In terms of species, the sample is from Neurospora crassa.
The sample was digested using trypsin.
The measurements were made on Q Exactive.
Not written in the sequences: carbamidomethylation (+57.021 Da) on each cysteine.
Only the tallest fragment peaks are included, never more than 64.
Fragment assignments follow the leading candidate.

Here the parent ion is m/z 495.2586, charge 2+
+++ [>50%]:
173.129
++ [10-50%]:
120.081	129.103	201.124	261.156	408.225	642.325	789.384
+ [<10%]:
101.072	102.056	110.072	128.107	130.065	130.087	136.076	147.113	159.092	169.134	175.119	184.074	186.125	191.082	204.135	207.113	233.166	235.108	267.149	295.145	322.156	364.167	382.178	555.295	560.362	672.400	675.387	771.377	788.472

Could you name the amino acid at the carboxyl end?
Lysine, K.

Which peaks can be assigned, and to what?
120.081: Imm-F
129.103: y(1)-H2O
130.087: y(1)-NH3
147.113: y(1)
173.129: a(2)
186.125: y(2)-H2O
201.124: b(2)
204.135: y(2)
207.113: internal-FS-CO
235.108: internal-FS
261.156: y(3)
267.149: internal-FF-CO
295.145: internal-FF
364.167: internal-FSF-H2O
382.178: internal-FSF
408.225: y(4)
555.295: y(5)
642.325: y(6)
771.377: y(7)-H2O

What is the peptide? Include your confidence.
SLFSFFGGK (confidence 99%)

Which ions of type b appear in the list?
b2.